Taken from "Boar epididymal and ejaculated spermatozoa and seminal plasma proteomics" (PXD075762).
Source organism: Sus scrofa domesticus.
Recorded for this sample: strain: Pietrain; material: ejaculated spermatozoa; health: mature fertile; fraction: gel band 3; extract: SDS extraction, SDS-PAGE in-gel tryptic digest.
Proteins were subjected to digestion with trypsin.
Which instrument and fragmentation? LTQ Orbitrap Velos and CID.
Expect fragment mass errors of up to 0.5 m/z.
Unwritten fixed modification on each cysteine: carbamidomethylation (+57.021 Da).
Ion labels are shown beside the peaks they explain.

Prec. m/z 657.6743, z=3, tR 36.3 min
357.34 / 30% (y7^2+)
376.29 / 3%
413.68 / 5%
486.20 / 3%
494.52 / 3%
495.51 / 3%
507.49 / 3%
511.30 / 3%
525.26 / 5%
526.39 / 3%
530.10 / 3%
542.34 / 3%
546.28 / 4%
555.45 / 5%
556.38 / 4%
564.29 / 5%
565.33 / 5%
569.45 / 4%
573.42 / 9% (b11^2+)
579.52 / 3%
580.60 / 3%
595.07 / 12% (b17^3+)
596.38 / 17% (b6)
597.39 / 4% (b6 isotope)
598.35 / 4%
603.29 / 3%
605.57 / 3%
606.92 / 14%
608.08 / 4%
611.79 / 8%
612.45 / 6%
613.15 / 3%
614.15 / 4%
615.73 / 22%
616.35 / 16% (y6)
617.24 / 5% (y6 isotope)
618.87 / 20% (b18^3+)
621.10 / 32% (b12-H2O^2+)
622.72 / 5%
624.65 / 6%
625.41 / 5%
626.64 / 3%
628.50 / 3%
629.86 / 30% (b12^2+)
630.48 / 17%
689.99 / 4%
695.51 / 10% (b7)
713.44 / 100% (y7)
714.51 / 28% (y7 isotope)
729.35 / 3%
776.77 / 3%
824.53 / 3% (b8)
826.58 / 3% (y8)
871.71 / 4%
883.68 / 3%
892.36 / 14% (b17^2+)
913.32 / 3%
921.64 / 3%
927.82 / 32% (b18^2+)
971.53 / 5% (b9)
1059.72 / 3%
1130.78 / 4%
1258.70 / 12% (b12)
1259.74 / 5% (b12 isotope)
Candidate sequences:
1) AEKGPIVEM[Oxidation]SSIPPSKDAV	75%
Measured neutral mass: 1970.001 Da